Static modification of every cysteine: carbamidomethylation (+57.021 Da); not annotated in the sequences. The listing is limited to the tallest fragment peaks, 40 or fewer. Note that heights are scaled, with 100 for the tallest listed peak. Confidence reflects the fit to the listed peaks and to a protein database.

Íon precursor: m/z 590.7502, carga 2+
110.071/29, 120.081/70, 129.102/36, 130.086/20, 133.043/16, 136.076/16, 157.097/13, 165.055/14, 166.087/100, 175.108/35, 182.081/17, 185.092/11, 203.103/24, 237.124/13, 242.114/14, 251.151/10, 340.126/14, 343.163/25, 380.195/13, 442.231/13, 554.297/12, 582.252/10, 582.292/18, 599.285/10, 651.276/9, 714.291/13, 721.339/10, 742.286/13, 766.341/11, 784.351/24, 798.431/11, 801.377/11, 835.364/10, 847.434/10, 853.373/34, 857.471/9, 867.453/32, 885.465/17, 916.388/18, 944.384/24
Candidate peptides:
1) TTLEHSDCAF - 99%
Calculated monoisotopic mass: 1179.4866 Da
Bond coverage: 5 of 9
Neutral mass: 1179.486 Da
Peptide ends: one end was not made by the enzyme
Annotation: imm H 110.071, imm F 120.081, imm C(cam) 133.043, y_1 166.087, a_2 175.108, b_2-18 185.092, b_2 203.103, y_2 237.124, int(HSD) 340.126, int(LEH) 380.195, a_5 554.297, b_5 582.292, b_7-18 766.341, b_7 784.351, a_8 916.388, b_8 944.384

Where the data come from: The analysed material came from Caenorhabditis elegans. Sample details: strain: syp-4::ha(ie29); gfp::cosa-1(meIs8); genotype: HA-tagged SYP-4, GFP-tagged COSA-1; material: meiotic nuclei from germline; time: young adult (48 hours after L1); medium: peptone-enriched nematode growth medium with E. coli OP50; treatment: bait: anti-HA antibody (SYP-4::HA); extract: anti-HA immunoprecipitation, in-gel digestion. Protease: chymotrypsin.